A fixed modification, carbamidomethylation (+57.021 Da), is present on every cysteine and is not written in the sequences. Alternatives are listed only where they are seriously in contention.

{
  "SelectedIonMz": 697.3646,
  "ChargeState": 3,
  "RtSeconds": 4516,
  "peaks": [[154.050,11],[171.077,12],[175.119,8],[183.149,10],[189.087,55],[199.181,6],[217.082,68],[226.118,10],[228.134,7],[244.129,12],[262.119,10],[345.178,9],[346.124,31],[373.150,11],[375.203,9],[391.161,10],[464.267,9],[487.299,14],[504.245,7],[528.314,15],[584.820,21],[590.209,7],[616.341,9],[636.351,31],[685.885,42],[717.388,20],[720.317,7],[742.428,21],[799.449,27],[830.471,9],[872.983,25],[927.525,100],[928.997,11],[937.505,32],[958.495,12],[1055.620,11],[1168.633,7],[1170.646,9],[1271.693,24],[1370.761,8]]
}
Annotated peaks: 175.12 = y1+, 189.09 = a2+, 217.08 = b2+, 228.13 = internal NL, 244.13 = internal DK, 262.12 = internal FN, 345.18 = internal TDK, 346.12 = b3+, 373.15 = internal EFN-H2O, 375.20 = internal FNL, 391.16 = internal EFN, 464.27 = y8++, 487.30 = y4+, 504.25 = internal EFNL, 528.31 = y9++, 590.21 = b5-NH3+, 616.34 = y5+, 636.35 = y11++, 685.89 = y12++, 717.39 = y6+, 720.32 = b6+, 742.43 = y13++, 799.45 = y14++, 830.47 = y7+, 872.98 = y15++, 927.53 = y8+, 929.00 = y16-NH3++, 937.51 = y16++, 1055.62 = y9+, 1170.65 = y10+, 1271.69 = y11+, 1370.76 = y12+
Match: SEEFNLVTDKPLTEAIQR
Estimated confidence: 0.99
Other contenders: none
Chemical formula: C91H148N24O32 | Error: +1.3 ppm | Matched intensity: 88% | Bonds covered: 14 of 17 | Protein: Ankyrin repeat protein 1 (GL50803_00115478, A8BR64) | Neutral mass: 2089.072 Da | Stretches of unproven order: S1-E2, A15-Q17

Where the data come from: organism=Giardia lamblia ATCC 50803. The sample: material: trophozoite cells; medium: TYI-S-33; strain: WB-C6; genotype: parental, metronidazole sensitive. Peptides were generated by digestion with trypsin. Instrument = Q Exactive Plus; fragmentation = HCD.